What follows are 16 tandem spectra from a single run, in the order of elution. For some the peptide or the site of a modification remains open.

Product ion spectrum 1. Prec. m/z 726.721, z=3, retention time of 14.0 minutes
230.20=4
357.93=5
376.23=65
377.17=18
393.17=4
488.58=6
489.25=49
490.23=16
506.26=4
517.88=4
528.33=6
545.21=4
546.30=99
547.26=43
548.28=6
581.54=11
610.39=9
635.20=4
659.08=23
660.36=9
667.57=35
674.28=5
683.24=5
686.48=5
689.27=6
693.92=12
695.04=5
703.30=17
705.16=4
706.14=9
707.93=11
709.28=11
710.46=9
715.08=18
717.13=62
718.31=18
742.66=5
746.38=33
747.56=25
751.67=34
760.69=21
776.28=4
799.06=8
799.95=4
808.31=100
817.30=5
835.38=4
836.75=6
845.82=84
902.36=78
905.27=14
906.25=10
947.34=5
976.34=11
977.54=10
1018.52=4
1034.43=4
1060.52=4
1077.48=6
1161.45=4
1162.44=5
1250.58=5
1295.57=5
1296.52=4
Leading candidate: (tmt)-TVDC(cam)AEAGQGDVSIGIK(tmt)
Conf.: 0.99
Peak assignments: 376.23: y1; 489.25: y2; 546.30: y3; 746.38: y5; 545.21: b3; 705.16: b4; 776.28: b5; 905.27: b6; 976.34: b7; 1161.45: b9; 581.54: b9++; 667.57: b11++; 717.13: b12++; 760.69: b13++; 845.82: b15++; 902.36: b16++; 707.93: b12-H2O++; 808.31: b14-H2O++ or y14-H2O++; 377.17: y1 isotope; 490.23: y2 isotope; 547.26: y3 isotope; 906.25: b6 isotope

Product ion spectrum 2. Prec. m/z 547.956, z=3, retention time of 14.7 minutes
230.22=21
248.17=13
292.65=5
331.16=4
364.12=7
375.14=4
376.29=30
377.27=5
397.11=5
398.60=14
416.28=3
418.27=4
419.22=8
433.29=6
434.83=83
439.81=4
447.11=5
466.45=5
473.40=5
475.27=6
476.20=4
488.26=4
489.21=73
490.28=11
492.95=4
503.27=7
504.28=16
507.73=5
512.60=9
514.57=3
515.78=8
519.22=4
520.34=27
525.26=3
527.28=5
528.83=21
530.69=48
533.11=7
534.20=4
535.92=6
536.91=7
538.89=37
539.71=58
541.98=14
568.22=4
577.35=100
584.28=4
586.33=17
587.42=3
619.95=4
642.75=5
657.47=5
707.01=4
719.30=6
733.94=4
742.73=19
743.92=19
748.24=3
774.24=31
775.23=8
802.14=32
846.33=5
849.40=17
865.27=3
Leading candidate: (tmt)-SGDLGDMEPLK(tmt) plus a sodium ion in place of a proton (+21.982 Da), site not determined
Conf.: 0.75
Runners-up: something unlisted 0.25
Peak assignments: 376.29: y1; 586.33: y3; 434.83: y5++; 774.24: b6; 528.83: b8++; 584.28: b4-H2O; 489.21: y2 or b3; 577.35: y8++ or b9++; 541.98: precursor-H2O+++; 377.27: y1 isotope; 587.42: y3 isotope; 775.23: b6 isotope

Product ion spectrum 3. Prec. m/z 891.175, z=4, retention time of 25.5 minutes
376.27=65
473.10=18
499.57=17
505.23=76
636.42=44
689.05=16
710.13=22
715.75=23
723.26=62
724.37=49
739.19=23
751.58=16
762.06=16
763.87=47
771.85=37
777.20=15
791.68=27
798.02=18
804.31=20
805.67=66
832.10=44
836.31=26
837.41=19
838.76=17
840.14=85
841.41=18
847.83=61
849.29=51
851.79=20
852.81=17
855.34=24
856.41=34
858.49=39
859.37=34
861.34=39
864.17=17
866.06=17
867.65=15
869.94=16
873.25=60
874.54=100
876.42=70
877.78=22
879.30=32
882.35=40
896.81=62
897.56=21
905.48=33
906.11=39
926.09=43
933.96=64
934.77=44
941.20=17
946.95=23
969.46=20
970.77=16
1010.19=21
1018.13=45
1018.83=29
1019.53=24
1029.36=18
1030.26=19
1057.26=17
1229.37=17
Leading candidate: (tmt)-NSM(ox)HVDMADEAYSIGPAPSQQSYLSMEK(tmt) isolated at M+1
Conf.: 0.30
Runners-up: (tmt)-N(deam)SMHVDM(ox)ADEAYSIGPAPSQQSYLSMEK(tmt) 0.30; (tmt)-N(deam)SM(ox)HVDMADEAYSIGPAPSQQSYLSMEK(tmt) 0.20; something unlisted 0.20
Peak assignments for the leading candidate: 376.27: y1; 505.23: y2; 636.42: y3; 723.26: y4; 836.31: y5; 763.87: y11++; 876.42: y14++; 905.48: b14++; 933.96: b15++; 1018.13: b17++

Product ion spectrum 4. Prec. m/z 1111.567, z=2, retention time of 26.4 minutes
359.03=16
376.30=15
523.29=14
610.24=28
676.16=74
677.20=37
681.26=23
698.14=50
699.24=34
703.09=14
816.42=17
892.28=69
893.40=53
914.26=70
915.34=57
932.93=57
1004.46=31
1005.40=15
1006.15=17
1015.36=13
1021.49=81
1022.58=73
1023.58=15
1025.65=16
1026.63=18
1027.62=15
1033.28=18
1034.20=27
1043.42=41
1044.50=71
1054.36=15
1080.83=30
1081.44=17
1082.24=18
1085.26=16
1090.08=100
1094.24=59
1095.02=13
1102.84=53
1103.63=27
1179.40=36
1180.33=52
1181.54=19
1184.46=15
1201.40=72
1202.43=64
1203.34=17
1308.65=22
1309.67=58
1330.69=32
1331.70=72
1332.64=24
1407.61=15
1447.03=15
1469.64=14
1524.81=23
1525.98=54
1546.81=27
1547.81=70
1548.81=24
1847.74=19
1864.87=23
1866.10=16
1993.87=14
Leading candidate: (tmt)-ETTDTDTADQVIASFK(tmt) + a sodium ion in place of a proton (+21.982 Da) (site open)
Conf.: 0.90
Peak assignments: 376.30: y1; 523.29: y2; 610.24: y3; 681.26: y4; 1021.49: y7; 1308.65: y10; 1546.81: y12; 932.93: y15++; 359.03: b1; 676.16: b4; 914.26: b6; 1015.36: b7; 1201.40: b9; 1004.46: y7-NH3; 1102.84: precursor-H2O++; 677.20: b4 isotope; 1005.40: y7-NH3 isotope; 1202.43: b9 isotope

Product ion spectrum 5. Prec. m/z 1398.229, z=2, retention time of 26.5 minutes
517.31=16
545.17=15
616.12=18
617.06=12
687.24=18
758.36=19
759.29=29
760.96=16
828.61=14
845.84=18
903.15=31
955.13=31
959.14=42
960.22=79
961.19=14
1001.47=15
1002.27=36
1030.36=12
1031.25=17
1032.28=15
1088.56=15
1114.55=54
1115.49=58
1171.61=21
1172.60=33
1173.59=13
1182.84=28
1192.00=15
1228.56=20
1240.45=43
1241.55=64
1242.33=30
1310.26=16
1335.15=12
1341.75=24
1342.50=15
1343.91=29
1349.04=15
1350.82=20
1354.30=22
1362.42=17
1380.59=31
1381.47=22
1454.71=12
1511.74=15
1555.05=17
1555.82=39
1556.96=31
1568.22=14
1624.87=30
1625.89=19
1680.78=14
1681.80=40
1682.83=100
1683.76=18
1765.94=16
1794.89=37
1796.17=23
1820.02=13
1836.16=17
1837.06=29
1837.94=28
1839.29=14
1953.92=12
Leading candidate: (tmt)-DSLAAASGVLGGPQ(deam)TPLAPEEETQAR
Conf.: 0.90
Peak assignments: 1030.36: y9; 1240.45: y11; 1341.75: y12; 1624.87: y15; 1681.80: y16; 1794.89: y17; 1182.84: y24++; 545.17: b3; 616.12: b4; 687.24: b5; 758.36: b6; 1001.47: b9; 1114.55: b10; 1171.61: b11; 1228.56: b12; 1454.71: b14; 1555.82: b15; 1765.94: b17; 1837.06: b18; 1820.02: b18-NH3; 517.31: a3; 1556.96: b15 isotope; 1625.89: y15 isotope; 1837.94: b18 isotope

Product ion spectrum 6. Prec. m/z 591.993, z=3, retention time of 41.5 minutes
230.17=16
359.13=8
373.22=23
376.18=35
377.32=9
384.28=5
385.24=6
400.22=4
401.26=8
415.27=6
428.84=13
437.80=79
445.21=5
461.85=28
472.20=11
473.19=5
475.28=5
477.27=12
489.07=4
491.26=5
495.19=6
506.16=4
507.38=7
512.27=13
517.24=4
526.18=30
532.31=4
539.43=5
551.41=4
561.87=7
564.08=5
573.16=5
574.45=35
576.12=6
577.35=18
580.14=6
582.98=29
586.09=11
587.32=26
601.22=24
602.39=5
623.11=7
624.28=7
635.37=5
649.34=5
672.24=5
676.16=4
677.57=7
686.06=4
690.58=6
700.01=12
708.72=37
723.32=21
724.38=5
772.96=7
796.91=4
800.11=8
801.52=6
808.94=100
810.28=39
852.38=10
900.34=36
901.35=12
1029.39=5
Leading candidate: (tmt)-ELEALDEVFTK(tmt) and a sodium ion in place of a proton (+21.982 Da), position not fixed by the fragments
Conf.: 0.90
Peak assignments: 376.18: y1; 477.27: y2; 624.28: y3; 723.32: y4; 437.80: y5++; 495.19: y6++; 587.32: y8++; 708.72: y10++; 359.13: b1; 472.20: b2; 601.22: b3; 672.24: b4; 900.34: b6; 526.18: b7++; 649.34: b9++; 428.84: y5-H2O++; 573.16: a3; 700.01: b10++ or y10-NH3++; 586.09: precursor-H2O+++; 377.32: y1 isotope; 473.19: b2 isotope; 602.39: b3 isotope; 724.38: y4 isotope; 901.35: b6 isotope

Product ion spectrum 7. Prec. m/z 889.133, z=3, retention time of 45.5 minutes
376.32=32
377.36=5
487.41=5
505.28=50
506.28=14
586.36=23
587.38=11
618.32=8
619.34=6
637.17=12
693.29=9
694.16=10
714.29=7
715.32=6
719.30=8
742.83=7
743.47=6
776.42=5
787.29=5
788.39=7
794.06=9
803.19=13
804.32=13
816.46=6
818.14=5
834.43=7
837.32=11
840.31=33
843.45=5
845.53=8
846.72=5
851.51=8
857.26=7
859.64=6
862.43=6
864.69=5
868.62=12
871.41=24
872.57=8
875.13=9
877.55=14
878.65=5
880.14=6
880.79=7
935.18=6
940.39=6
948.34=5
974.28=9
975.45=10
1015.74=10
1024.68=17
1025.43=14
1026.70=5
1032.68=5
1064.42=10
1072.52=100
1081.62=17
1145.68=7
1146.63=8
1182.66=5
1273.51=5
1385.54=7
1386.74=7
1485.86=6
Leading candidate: (tmt)-IGLGC(cam)GEGGEIIVTDMDTIEK(tmt)
Conf.: 0.99
Peak assignments: 376.32: y1; 505.28: y2; 618.32: y3; 719.30: y4; 834.43: y5; 787.29: b6; 637.17: b11++; 1385.54: b12; 693.29: b12++; 742.83: b13++; 974.28: b17++; 1024.68: b18++; 1145.68: b20++; 816.46: y5-H2O; 1015.74: b18-H2O++; 1072.52: b19-H2O++; 377.36: y1 isotope; 506.28: y2 isotope

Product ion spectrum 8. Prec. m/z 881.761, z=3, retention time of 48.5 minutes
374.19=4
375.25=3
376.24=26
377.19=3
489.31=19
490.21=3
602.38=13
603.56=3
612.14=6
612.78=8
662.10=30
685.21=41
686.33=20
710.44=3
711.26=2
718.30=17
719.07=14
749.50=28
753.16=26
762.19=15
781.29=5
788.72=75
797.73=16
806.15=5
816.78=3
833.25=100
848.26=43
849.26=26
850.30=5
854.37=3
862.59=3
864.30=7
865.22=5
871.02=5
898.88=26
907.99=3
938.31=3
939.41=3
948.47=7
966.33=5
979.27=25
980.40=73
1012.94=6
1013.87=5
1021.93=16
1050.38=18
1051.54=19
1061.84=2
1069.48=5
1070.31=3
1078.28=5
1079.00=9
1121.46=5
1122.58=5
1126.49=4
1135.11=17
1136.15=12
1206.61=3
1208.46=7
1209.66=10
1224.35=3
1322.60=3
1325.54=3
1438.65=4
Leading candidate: (tmt)-HGEEVTPEDVLSAAMYPDVFAH
Conf.: 0.99
Peak assignments: 374.19: y3; 685.21: y6; 848.26: y7; 979.27: y8; 1050.38: y9; 1121.46: y10; 1208.46: y11; 781.29: b5; 612.14: b9++; 1322.60: b10; 662.10: b10++; 718.30: b11++; 762.19: b12++; 797.73: b13++; 898.88: b15++; 980.40: b16++; 864.30: b6-H2O; 1126.49: b19-H2O++; 854.37: a6; 833.25: y15++ or b14++; 686.33: y6 isotope; 849.26: y7 isotope; 865.22: b6-H2O isotope; 1122.58: y10 isotope

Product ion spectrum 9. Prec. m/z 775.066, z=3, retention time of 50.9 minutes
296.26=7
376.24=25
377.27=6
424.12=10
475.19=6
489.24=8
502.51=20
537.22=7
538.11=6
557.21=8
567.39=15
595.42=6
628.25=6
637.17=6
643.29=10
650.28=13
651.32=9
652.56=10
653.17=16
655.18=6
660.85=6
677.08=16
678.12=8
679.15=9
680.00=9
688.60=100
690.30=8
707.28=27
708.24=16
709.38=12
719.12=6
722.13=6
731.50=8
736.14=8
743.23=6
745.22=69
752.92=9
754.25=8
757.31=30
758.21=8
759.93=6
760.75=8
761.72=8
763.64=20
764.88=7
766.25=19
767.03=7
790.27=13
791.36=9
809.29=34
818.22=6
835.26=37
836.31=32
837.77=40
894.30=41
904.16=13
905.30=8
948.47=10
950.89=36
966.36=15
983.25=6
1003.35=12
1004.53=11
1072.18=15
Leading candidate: (tmt)-SC(cam)TVLNVEGDALGAGLLQNY
Conf.: 0.90
Peak assignments: 424.12: y3; 537.22: y4; 650.28: y5; 707.28: y6; 835.26: y8; 948.47: y9; 677.08: b4; 790.27: b5; 904.16: b6; 1003.35: b7; 653.17: b10++; 688.60: b11++; 745.22: b12++; 809.29: b14++; 837.77: b15++; 894.30: b16++; 950.89: b17++; 690.30: y6-NH3; 818.22: y8-NH3; 679.15: b11-H2O++; 678.12: b4 isotope; 708.24: y6 isotope; 791.36: b5 isotope; 905.30: b6 isotope

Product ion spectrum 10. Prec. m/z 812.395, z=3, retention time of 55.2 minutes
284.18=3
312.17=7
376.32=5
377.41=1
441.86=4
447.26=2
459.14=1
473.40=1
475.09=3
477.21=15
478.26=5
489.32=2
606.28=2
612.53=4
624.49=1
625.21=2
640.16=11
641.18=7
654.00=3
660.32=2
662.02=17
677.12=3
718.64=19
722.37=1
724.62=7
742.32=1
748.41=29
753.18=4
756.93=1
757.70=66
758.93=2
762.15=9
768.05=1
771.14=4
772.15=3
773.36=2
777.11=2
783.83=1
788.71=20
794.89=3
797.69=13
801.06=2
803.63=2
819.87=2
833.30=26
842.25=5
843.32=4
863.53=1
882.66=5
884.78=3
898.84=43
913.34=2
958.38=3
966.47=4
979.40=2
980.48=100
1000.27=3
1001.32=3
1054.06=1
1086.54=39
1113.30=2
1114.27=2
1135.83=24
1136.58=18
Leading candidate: (tmt)-HGEEVTPEDVLSAAMYPDVF
Conf.: 0.99
Peak assignments: 477.21: y4; 640.16: y5; 771.14: y6; 842.25: y7; 1000.27: y9; 441.86: b6++; 662.02: b10++; 718.64: b11++; 762.15: b12++; 797.69: b13++; 833.30: b14++; 898.84: b15++; 1135.83: b19++; 788.71: b13-H2O++ or b13-NH3++; 478.26: y4 isotope

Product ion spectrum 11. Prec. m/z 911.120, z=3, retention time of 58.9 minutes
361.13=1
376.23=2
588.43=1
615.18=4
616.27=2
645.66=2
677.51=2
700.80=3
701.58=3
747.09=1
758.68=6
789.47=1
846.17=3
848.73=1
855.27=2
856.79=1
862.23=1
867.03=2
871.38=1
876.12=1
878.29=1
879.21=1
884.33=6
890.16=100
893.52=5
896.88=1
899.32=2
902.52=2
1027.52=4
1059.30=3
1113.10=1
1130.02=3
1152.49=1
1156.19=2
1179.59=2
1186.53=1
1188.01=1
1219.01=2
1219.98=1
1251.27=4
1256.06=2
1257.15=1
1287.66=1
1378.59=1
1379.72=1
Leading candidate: (tmt)-QAADM(ox)ILLDDNFASIVTGVEEGR, carrying a sodium ion in place of a proton (+21.982 Da) at an undetermined site
Conf.: 0.40
Runners-up: something unlisted 0.60
Peak assignments: 1059.30: y19++; 615.18: b4; 616.27: b4 isotope

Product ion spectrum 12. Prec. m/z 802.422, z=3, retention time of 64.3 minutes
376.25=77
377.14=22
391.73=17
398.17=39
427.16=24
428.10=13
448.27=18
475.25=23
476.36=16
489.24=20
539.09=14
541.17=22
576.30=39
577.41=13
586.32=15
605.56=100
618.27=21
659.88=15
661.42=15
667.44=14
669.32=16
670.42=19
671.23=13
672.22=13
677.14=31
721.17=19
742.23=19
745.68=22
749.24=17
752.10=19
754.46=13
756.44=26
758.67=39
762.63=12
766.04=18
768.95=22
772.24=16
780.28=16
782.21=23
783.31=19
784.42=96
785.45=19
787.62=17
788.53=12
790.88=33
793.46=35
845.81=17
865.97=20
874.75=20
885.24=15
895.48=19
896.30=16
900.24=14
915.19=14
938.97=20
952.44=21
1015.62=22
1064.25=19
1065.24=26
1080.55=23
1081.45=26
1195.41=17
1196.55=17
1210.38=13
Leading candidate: (tmt)-TPIQILGQEPDAEM(ox)VEYLI isolated at M+1
Conf.: 0.55
Runners-up: something unlisted 0.45
Peak assignments: 1195.41: y10; 541.17: b3; 669.32: b4; 782.21: b5; 895.48: b6; 952.44: b7; 605.56: b9++; 1080.55: b8 or b17++

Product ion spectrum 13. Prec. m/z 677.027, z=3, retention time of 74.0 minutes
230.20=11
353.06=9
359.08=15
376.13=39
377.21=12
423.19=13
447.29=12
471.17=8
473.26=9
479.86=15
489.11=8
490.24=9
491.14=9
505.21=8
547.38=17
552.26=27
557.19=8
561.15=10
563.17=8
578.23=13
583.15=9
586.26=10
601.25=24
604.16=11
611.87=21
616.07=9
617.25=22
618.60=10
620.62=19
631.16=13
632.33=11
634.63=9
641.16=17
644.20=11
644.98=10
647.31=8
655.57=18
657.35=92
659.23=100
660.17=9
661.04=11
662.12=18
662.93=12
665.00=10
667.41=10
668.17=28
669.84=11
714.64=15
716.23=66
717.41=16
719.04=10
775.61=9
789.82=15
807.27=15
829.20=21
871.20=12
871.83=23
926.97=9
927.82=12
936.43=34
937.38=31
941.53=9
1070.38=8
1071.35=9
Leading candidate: (tmt)-EIEDIIEEVTVGYIR, carrying a sodium ion in place of a proton (+21.982 Da) at an undetermined site
Conf.: 0.40
Runners-up: something unlisted 0.60
Peak assignments: 807.27: y7; 936.43: y8; 657.35: y11++; 359.08: b1; 601.25: b3; 716.23: b4; 547.38: b7++; 611.87: b8++; 789.82: b12++; 871.83: b13++; 927.82: b14++; 491.14: y4-NH3; 1070.38: y9-NH3; 717.41: b4 isotope

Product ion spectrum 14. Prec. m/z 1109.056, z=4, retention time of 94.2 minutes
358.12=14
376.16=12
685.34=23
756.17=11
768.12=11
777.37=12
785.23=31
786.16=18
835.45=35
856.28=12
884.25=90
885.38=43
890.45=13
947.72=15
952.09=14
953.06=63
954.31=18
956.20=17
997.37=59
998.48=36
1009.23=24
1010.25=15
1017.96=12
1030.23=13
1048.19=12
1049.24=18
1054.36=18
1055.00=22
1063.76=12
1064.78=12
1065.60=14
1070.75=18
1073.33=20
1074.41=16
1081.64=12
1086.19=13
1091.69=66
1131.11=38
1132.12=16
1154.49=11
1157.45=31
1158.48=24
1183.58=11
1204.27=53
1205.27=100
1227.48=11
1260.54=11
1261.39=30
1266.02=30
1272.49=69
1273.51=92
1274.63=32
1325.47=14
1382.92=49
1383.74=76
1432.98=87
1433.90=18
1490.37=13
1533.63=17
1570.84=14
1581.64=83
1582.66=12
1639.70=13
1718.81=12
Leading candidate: (tmt)-QPENSVLC(cam)DPSLVDEIFDQIPELLEHHEQFLEQVR isolated at M+1
Conf.: 0.25
Runners-up: (tmt)-QPENSVLC(cam)DPSLVDEIFDQIPELLEHHEQFLEQ(deam)VR 0.20; (tmt)-QPENSVLC(cam)DPSLVDEIFDQIPELLEHHEQ(deam)FLEQVR 0.15; (tmt)-QPEN(deam)SVLC(cam)DPSLVDEIFDQIPELLEHHEQFLEQVR 0.10; something unlisted 0.30
Peak assignments for the leading candidate: 1073.33: y17++; 1204.27: y19++; 1260.54: y20++; 1325.47: y21++; 1382.92: y22++; 1054.36: y26+++; 1718.81: y28++; 1183.58: y29+++; 358.12: b1; 785.23: b5; 884.25: b6; 997.37: b7; 1157.45: b8; 1272.49: b9; 685.34: b10++; 856.28: a6; 786.16: b5 isotope; 885.38: b6 isotope; 998.48: b7 isotope; 1158.48: b8 isotope

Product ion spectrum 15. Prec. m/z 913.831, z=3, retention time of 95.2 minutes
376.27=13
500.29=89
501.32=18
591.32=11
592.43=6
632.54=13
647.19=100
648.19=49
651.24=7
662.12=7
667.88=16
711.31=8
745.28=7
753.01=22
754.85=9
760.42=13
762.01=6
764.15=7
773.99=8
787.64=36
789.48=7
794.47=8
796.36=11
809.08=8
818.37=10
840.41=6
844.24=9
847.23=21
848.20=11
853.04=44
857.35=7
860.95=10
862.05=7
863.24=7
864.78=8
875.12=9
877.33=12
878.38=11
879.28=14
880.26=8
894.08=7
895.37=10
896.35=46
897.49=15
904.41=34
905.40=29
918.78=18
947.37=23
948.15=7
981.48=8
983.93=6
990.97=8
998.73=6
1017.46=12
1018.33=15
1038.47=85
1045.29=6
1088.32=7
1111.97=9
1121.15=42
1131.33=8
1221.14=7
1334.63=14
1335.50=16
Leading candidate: (tmt)-YVVAAGSLC(cam)ALSTSLLGSIFPMPR
Conf.: 0.90
Peak assignments: 500.29: y4; 647.19: y5; 760.42: y6; 847.23: y7; 904.41: y8; 1017.46: y9; 591.32: b3; 662.12: b4; 877.33: b7; 1334.63: b11; 711.31: b12++; 762.01: b13++; 918.78: b16++; 947.37: b17++; 990.97: b18++; 753.01: b13-H2O++; 796.36: b14-H2O++; 853.04: b15-H2O++; 981.48: b18-H2O++; 501.32: y4 isotope; 648.19: y5 isotope; 848.20: y7 isotope

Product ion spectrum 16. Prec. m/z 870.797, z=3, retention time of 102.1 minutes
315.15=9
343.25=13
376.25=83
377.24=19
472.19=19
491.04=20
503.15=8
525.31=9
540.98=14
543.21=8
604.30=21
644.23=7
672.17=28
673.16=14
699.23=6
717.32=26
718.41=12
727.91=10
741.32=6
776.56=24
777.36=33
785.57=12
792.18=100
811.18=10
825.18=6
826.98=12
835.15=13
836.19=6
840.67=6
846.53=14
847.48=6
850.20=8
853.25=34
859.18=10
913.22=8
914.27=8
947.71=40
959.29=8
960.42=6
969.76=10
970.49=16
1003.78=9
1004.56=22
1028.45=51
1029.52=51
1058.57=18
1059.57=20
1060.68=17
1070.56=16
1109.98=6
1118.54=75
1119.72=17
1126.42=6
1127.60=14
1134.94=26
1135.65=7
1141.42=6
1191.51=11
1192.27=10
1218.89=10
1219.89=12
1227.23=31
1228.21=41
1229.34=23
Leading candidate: (tmt)-IEAELQDIC(cam)NDVLELLDK(tmt), carrying a sodium ion in place of a proton (+21.982 Da) at an undetermined site
Conf.: 0.90
Peak assignments: 376.25: y1; 604.30: y3; 717.32: y4; 846.53: y5; 1058.57: y7; 792.18: y11++; 970.49: y14++; 1134.94: y17++; 343.25: b1; 472.19: b2; 543.21: b3; 672.17: b4; 1028.45: b7; 1141.42: b8; 947.71: b14++; 1003.78: b15++; 1118.54: b17++; 525.31: b3-H2O; 315.15: a1; 644.23: a4; 377.24: y1 isotope; 673.16: b4 isotope; 718.41: y4 isotope; 847.48: y5 isotope

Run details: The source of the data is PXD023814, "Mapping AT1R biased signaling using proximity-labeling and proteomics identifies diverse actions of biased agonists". The analysed material came from Homo sapiens. The study maps proteins near the angiotensin II type 1 receptor (AT1R) after stimulation with six ligands of different bias (full agonist, partial agonist, G protein-biased and beta-arrestin-biased agonists) at 90 s, 10 min and 60 min, using APEX peroxidase proximity labeling in receptor-overexpressing cells. Biotinylated proteins were enriched and quantified by multiplexed TMT proteomics, with four independent experiments per time point. Recorded for this sample: material: cells (streptavidin-enriched proximity-labeled proteins); genotype: doxycycline-inducible AT1R-APEX overexpression; extract: biotin-streptavidin enrichment; method: TMT multiplexed labeling, Orbitrap. The proteins underwent trypsin digestion. Ions fragmented via CID. The fragment scans are low resolution (about ±0.5 m/z).